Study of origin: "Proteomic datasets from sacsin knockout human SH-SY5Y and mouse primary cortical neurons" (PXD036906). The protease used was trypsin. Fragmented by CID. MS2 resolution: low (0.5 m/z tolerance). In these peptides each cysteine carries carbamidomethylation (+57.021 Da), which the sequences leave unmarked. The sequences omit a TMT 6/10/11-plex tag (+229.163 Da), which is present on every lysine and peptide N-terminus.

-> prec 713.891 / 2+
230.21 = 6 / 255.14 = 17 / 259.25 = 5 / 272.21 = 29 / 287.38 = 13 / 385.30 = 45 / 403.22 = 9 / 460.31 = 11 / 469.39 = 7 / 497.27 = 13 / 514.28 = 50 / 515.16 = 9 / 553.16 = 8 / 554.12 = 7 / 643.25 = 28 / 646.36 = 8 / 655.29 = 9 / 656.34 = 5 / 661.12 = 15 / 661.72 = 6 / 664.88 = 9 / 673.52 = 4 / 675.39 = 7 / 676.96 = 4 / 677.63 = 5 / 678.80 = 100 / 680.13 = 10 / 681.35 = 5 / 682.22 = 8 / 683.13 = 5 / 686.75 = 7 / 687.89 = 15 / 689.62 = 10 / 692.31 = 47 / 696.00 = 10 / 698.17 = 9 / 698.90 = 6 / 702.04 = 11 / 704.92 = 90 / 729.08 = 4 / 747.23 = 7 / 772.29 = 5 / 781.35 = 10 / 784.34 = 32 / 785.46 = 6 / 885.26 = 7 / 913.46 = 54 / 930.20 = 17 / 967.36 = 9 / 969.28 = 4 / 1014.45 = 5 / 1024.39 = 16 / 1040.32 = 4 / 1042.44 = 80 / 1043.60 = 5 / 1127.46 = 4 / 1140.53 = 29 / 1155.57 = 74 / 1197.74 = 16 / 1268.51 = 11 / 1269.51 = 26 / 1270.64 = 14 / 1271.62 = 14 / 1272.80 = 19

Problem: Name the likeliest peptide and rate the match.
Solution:
#1 GPLGTEEELPR [99%]

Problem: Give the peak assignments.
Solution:
- 272.21: y2
- 385.30: y3
- 514.28: y4
- 643.25: y5
- 772.29: y6
- 1140.53: y10
- 497.27: b3
- 655.29: b5
- 784.34: b6
- 913.46: b7
- 1042.44: b8
- 1155.57: b9
- 255.14: y2-NH3
- 1024.39: b8-H2O
- 259.25: a1
- 469.39: a3
- 1014.45: a8
- 704.92: precursor-H2O²⁺
- 515.16: y4 iso1
- 785.46: b6 iso1

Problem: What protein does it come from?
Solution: Chromodomain-helicase-DNA-binding protein 5 (Chd5, A2A8L1), residues 3 to 13.

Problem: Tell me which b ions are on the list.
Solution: b3, b5, b6, b7, b8 and b9.

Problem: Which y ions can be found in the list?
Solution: y2, y3, y4, y5, y6 and y10.

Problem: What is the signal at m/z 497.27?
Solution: Peak m/z 497.27 -> b3: the first 3 residues (GPL), charge 1+.